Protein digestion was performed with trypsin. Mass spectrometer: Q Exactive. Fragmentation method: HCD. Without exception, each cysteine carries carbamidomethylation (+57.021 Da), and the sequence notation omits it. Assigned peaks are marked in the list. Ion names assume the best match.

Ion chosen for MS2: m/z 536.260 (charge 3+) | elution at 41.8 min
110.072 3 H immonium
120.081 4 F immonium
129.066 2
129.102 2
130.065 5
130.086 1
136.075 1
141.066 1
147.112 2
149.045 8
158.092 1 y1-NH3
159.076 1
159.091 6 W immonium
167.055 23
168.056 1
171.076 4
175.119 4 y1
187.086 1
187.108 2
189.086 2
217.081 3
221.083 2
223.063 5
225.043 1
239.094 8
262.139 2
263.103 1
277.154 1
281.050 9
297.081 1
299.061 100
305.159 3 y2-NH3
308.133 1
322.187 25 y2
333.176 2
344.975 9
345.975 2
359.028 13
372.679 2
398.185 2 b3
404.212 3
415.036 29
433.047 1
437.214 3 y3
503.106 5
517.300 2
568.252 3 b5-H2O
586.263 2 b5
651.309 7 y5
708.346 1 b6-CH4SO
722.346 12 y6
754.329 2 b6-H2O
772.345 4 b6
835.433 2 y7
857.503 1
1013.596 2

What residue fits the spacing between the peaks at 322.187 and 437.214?
The distance between the peaks is 115.027, which fits the residue mass of aspartate (D), 115.027.

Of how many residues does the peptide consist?
Number of residues: 13.

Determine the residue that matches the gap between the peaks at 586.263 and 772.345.
A residue mass of 186.079, that of tryptophan (W), matches the observed gap of 186.082.

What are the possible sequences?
{"LM[+15.9949]HSTWIADVDFR": "very high"}

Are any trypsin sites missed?
No missed sites.

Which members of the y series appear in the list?
y1, y2, y3, y5, y6 and y7.

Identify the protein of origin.
L-type lectin-like domain-containing protein (BJF96_g3183, A0A2J8FIW8), residues 83 to 95.